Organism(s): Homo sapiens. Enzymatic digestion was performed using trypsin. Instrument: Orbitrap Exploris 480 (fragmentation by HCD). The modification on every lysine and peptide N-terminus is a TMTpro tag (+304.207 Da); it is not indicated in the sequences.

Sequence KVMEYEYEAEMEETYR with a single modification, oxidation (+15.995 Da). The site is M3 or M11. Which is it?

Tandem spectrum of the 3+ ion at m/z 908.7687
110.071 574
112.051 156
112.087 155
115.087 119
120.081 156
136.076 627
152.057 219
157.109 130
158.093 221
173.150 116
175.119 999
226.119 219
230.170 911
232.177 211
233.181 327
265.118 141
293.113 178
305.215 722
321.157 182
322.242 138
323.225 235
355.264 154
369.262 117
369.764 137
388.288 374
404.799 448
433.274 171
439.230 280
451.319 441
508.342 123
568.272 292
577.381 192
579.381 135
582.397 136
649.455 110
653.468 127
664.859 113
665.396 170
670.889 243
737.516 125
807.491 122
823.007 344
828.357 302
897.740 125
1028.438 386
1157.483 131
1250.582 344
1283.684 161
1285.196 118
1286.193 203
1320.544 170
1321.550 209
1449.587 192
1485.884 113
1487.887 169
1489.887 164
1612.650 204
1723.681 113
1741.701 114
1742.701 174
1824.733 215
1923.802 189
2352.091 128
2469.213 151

Agreement with y6 at 828.357, y8 at 1028.438 and y12 at 1612.650 is found for M3 but not for M11. site: M3 | peptide: KVM[Oxidation]EYEYEAEMEETYR.

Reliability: 0.99
Fragment assignments:
- y1, 175.12
- intact tag, 305.22
- imm(Y), 136.08
- y8, 1028.44
- y6, 828.36
- y4, 568.27
- y3, 439.23
- y1-17, 158.09
- y14-64, 1824.73
- y10 isotope, 1321.55
- y12, 1612.65
- y11, 1449.59
- y15-64, 1923.80
- y2-17, 321.16
- y13 isotope, 1742.70
- y10, 1320.54
- imm(R-17), 112.09
- y9, 1157.48
- y1-18, 157.11
- b1, 737.52
- b1^2+, 369.26
- y13, 1741.70
- y13-18, 1723.68